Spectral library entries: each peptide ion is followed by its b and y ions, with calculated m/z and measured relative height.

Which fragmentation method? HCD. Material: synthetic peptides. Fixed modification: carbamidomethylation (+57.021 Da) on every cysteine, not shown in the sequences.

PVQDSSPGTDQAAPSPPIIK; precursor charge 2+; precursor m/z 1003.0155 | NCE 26
147.113 4 "y1"
197.128 7 "b2"
260.197 9 "y2"
325.187 25 "b3"
440.214 31 "b4"
470.334 4 "y4"
527.246 18 "b5"
567.386 42 "y5"
614.278 58 "b6"
654.419 3 "y6"
696.380 14 "y14++"
711.331 2 "b7"
739.896 2 "y15++"
751.471 83 "y7"
768.352 3 "b8"
822.508 26 "y8"
869.400 4 "b9"
893.545 9 "y9"
904.955 28 "y18++"
984.427 13 "b10"
1021.604 17 "y10"
1112.485 4 "b11"
1136.631 10 "y11"
1183.523 11 "b12"
1254.560 37 "b13"
1294.700 8 "y13"
1391.753 100 "y14"
1438.645 13 "b15"
1478.785 17 "y15"
1565.817 10 "y16"
1680.844 7 "y17"

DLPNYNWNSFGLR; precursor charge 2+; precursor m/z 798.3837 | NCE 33
175.119 18 "y1"
229.118 8 "b2"
288.203 5 "y2"
326.171 2 "b3"
345.224 24 "y3"
440.214 3 "b4"
492.293 17 "y4"
578.780 2 "y9++"
579.325 31 "y5"
603.277 5 "b5"
635.802 1 "y10++"
684.328 100 "y11++"
693.368 63 "y6"
740.870 1 "y12++"
879.447 66 "y7"
903.400 1 "b7"
993.490 89 "y8"
1156.553 77 "y9"
1270.596 47 "y10"
1367.649 39 "y11"

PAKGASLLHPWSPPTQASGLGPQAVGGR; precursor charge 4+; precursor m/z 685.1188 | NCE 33
169.097 20 "b2"
175.119 13 "y1"
232.140 3 "y2"
289.162 30 "y3"
297.192 5 "b3"
313.187 5 "b7++"
342.693 46 "y7++"
371.204 20 "y8++"
388.230 19 "y4"
415.896 4 "b12+++"
425.251 5 "b5"
427.746 5 "y9++"
438.259 12 "b9++"
448.247 8 "b13+++"
456.257 3 "y10++"
459.267 28 "y5"
480.598 4 "b14+++"
499.773 3 "y11++"
512.283 2 "b6"
514.281 14 "b15+++"
579.825 6 "b11++"
580.646 8 "b17+++"
587.326 15 "y6"
609.656 4 "b18+++"
623.341 52 "b12++"
625.367 4 "b7"
628.664 5 "b19+++"
649.844 4 "y14++"
666.358 3 "b20+++"
671.867 8 "b13++"
684.379 75 "y7"
720.393 5 "b14++"
738.451 3 "b8"
741.400 100 "y8"
770.917 22 "b15++"
814.428 4 "y25+++"
834.946 19 "b16++"
854.484 11 "y9"
870.465 10 "b17++"
875.510 15 "b9"
911.506 28 "y10"
913.981 6 "b18++"
942.492 18 "b19++"
998.538 22 "y11"
1027.545 5 "b21++"
1069.575 11 "y12"
1245.674 6 "b12"

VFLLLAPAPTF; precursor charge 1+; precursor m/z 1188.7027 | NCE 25
247.144 2 "b2"
360.228 7 "b3"
364.187 48 "y3"
435.224 3 "y4"
473.312 14 "b4"
532.277 100 "y5"
586.396 15 "b5"
603.314 29 "y6"
657.433 35 "b6"
716.398 4 "y7"
754.486 8 "b7"
825.523 12 "b8"
829.482 2 "y8"
942.566 1 "y9"

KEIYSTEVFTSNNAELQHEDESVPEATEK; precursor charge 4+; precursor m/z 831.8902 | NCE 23
147.113 8 "y1"
337.671 19 "y6++"
371.229 10 "b3"
377.203 10 "y3"
475.745 8 "b8++"
534.292 6 "b4"
577.283 10 "y5"
599.803 21 "b10++"
621.324 8 "b5"
674.336 100 "y6"
685.807 14 "y12++"
709.654 8 "y19+++"
749.836 11 "y13++"
757.362 19 "b13++"
792.359 16 "y21+++"
792.881 11 "b14++"
806.378 19 "y14++"
851.415 66 "b7"
860.436 10 "y8"
870.900 46 "y15++"
884.408 75 "b23+++"
906.418 43 "y16++"
950.483 75 "b8"
963.440 32 "y17++"
985.444 18 "y26+++"
1020.461 38 "y18++"
1063.977 54 "y19++"
1097.551 44 "b9"
1104.505 10 "y10"
1114.501 51 "y20++"
1188.035 20 "y21++"

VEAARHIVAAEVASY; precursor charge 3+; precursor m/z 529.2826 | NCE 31
182.081 91 "y1"
229.118 7 "b2"
269.113 27 "y2"
300.155 3 "b3"
332.680 1 "b6++"
371.193 4 "b4"
389.222 9 "b7++"
438.756 14 "b8++"
474.275 22 "b9++"
509.793 26 "b10++"
527.294 2 "b5"
574.315 100 "b11++"
623.849 24 "b12++"
659.367 8 "b13++"
664.353 9 "b6"
702.883 5 "b14++"
777.437 5 "b7"
876.505 7 "b8"
947.542 4 "b9"
1018.579 3 "b10"
1147.622 6 "b11"

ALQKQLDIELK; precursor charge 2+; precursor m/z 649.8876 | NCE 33
147.113 65 "y1"
185.128 41 "b2"
260.197 92 "y2"
313.187 27 "b3"
389.239 21 "y3"
399.229 8 "b7++"
441.282 10 "b4"
493.798 21 "y8++"
502.324 50 "y4"
557.827 19 "y9++"
569.341 19 "b5"
614.369 11 "y10++"
617.350 36 "y5"
682.425 15 "b6"
730.435 53 "y6"
797.452 49 "b7"
858.493 79 "y7"
910.536 19 "b8"
986.588 100 "y8"
1039.578 31 "b9"
1114.647 33 "y9"
1152.662 7 "b10"

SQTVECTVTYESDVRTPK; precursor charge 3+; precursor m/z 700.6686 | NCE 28
147.113 1 "y1"
216.098 43 "b2"
244.166 5 "y2"
300.695 1 "y5++"
317.146 13 "b3"
345.213 2 "y3"
466.246 1 "y8++"
501.314 3 "y4"
545.257 1 "b5"
547.777 1 "y9++"
598.301 5 "y10++"
600.383 9 "y5"
647.836 3 "y11++"
698.359 9 "y12++"
715.410 3 "y6"
778.375 26 "y13++"
802.442 7 "y7"
842.896 55 "y14++"
892.430 41 "y15++"
931.484 8 "y8"
942.954 100 "y16++"
1094.548 10 "y9"
1195.595 13 "y10"
1294.664 2 "y11"
1395.711 2 "y12"

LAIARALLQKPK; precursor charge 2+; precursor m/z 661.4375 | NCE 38
147.113 23 "y1"
185.128 11 "b2"
244.166 100 "y2"
298.213 5 "b3"
355.240 2 "b7++"
369.250 3 "b4"
372.261 8 "y3"
500.319 2 "y4"
525.351 10 "b5"
588.385 12 "b11++"
596.388 7 "b6"
604.896 2 "y11++"
613.403 2 "y5"
709.472 15 "b7"
726.487 2 "y6"
822.556 20 "b8"
950.615 33 "b9"
953.625 1 "y8"
1024.663 2 "y9"
1078.709 84 "b10"
1137.747 2 "y10"
1208.784 1 "y11"

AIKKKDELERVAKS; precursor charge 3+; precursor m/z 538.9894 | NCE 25
106.050 20 "y1"
185.128 13 "b2"
234.145 8 "y2"
280.679 7 "y5++"
342.724 8 "b6++"
401.743 18 "y7++"
407.245 8 "b7++"
441.318 5 "b4"
463.787 11 "b8++"
466.264 43 "y8++"
523.777 13 "y9++"
528.308 5 "b9++"
569.413 6 "b5"
587.825 38 "y10++"
651.872 62 "y11++"
655.893 8 "b11++"
684.440 19 "b6"
691.412 38 "b12++"
715.920 100 "y12++"
755.459 56 "b13++"

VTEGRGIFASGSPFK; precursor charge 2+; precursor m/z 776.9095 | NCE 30
147.113 35 "y1"
201.123 7 "b2"
294.181 16 "y2"
391.234 100 "y3"
478.266 15 "y4"
535.287 14 "y5"
538.280 2 "b11++"
581.796 2 "b12++"
600.310 2 "b6"
612.330 36 "y12++"
622.320 18 "y6"
630.323 5 "b13++"
676.852 8 "y13++"
693.357 12 "y7"
703.857 1 "b14++"
713.394 13 "b7"
727.375 12 "y14++"
840.425 15 "y8"
860.462 10 "b8"
931.500 16 "b9"
1010.531 9 "y10"
1018.532 11 "b10"
1075.553 13 "b11"
1162.585 82 "b12"
1352.696 2 "y13"
1406.706 16 "b14"

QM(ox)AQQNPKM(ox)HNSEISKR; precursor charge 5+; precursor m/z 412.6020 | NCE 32
175.119 68 "y1"
195.627 8 "y3++"
252.169 15 "y4++"
303.214 20 "y2"
347.138 13 "b3"
360.206 19 "y6++"
390.246 100 "y3"
417.227 10 "y7++"
448.235 25 "y11+++"
475.197 8 "b4"
485.757 15 "y8++"
486.249 11 "y12+++"
503.330 61 "y4"
559.275 15 "y9++"
623.322 8 "y10++"
632.373 24 "y5"
671.848 31 "y11++"
719.405 42 "y6"
833.448 21 "y7"
970.506 10 "y8"